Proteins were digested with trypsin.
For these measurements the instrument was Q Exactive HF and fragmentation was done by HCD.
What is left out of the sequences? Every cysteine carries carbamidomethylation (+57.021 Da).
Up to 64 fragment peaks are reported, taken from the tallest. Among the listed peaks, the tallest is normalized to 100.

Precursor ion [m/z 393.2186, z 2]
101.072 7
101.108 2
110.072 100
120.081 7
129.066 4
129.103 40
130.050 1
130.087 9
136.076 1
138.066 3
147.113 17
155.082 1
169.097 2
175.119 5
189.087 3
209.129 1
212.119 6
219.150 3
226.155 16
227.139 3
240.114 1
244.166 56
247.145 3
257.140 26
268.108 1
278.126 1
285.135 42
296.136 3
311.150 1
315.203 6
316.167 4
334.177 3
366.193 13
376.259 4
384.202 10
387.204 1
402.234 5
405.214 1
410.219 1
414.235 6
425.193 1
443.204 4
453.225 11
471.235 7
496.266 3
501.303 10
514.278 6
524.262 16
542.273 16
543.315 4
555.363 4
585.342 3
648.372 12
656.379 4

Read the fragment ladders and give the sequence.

For precursor m/z 393.2186 and charge 2+: neutral mass 784.423 Da.

y series, read from the C-terminus, beginning at water plus a proton (19.018):
y1 147.113: +128.095 = K
y2 244.166: +97.053 = P
y3 315.203: +71.037 = A
y4 402.234: +87.031 = S
y5 501.303: +99.069 = V
y6 648.372: +147.069 = F
MH+ exceeds the last y ion by 137.06, corresponding to H

b ions in order from the N-terminus, measured from a proton (1.007):
b2 285.135: +284.128 = maybe F + H; order not shown
b3 384.202: +99.067 = V
b4 471.235: +87.033 = S
b5 542.273: +71.038 = A
The last b ion falls 225.15 short of MH+ minus water, which corresponds to maybe K + P; order not shown

The match is the peptide HFVSAPK. Its calculated mass is 784.423 Da.

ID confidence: 0.99
Fragment ions: imm K 101.108; imm H 110.072; imm F 120.081; y1-H2O+ 129.103; y1-NH3+ 130.087; y1+ 147.113; internal-AP 169.097; internal-FV-CO 219.150; y2-H2O+ 226.155; y2-NH3+ 227.139; y2+ 244.166; internal-FV 247.145; a2+ 257.140; b2+ 285.135; y3+ 315.203; internal-FVS-H2O 316.167; internal-FVS 334.177; b3-H2O+ 366.193; b3+ 384.202; y4+ 402.234; internal-FVSA 405.214; b4-H2O+ 453.225; b4+ 471.235; y5+ 501.303; a5+ 514.278; b5-H2O+ 524.262; b5+ 542.273; y6+ 648.372